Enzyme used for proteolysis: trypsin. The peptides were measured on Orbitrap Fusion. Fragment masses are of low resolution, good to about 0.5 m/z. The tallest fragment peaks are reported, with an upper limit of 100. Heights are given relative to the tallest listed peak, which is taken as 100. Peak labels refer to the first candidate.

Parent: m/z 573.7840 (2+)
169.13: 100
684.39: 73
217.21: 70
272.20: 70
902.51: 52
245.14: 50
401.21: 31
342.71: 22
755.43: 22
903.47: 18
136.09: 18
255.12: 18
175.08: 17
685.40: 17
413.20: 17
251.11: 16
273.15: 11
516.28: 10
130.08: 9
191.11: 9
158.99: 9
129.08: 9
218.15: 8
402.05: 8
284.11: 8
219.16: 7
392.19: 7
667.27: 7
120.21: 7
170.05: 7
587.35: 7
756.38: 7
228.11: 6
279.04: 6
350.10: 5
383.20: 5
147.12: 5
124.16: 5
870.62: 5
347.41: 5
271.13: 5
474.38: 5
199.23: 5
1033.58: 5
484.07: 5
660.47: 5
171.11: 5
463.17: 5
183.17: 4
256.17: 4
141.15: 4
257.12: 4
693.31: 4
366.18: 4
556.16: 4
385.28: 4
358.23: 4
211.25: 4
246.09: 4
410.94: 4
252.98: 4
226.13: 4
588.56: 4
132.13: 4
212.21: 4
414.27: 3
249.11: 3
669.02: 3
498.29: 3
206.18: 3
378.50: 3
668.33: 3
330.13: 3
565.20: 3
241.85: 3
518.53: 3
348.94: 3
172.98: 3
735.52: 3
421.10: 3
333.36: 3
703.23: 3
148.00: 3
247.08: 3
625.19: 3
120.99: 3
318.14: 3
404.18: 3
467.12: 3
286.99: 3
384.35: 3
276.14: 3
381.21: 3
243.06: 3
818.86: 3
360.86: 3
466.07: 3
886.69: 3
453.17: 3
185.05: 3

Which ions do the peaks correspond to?
imm(F) (120.21); y1 (175.08); a2 (217.21); b2 (245.14); y2-NH3 (255.12); y2 (272.20); y6^2 (342.71); y3-H2O (383.20); b3 (392.19); y3 (401.21); y3 isotope (402.05); b4 (463.17); y4-H2O (498.29); y4 (516.28); y5 (587.35); y6 (684.39); y6 isotope (685.40); y7 (755.43); y7 isotope (756.38); y8 (902.51); y8 isotope (903.47); y9 (1033.58)

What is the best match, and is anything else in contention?
LMFAPADEPR, 99%

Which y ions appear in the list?
y1, y2, y3, y4, y5, y6, y7, y8 and y9.

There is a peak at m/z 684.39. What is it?
That's y6 at m/z 684.39, in other words the last 6 residues (PADEPR), charge 1+.

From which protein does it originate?
RCG45912, isoform CRA_b (Sapcd2, F7EPX4), residues 122 to 131 (not unique: other genes encoding it, 1).